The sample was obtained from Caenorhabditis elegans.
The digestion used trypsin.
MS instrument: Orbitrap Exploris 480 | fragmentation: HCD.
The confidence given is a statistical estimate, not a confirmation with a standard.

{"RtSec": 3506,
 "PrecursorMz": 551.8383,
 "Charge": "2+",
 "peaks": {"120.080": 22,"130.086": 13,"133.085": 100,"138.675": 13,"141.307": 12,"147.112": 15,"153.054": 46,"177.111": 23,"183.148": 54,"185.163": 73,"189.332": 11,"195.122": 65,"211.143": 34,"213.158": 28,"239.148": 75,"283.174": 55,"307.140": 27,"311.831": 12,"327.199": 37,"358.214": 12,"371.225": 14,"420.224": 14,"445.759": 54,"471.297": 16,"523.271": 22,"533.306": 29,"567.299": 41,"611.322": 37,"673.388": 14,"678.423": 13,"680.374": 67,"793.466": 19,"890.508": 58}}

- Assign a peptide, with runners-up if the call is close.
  {"IVPLFILC[+57.0215]K": 0.99}

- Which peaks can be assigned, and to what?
    185.16 a(2)
  680.37 y(5)
  890.51 y(7)
  445.76 y(7)(2+)
  533.31 y(4)
  213.16 b(2)
  307.14 y(2)
  120.08 imm F
  793.47 y(6)
  147.11 y(1)
  420.22 y(3)
  130.09 y(1)-17

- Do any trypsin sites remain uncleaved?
  Count: 0.

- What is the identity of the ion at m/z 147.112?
  That peak, m/z 147.112, is y(1): the last residue (K), charge 1+.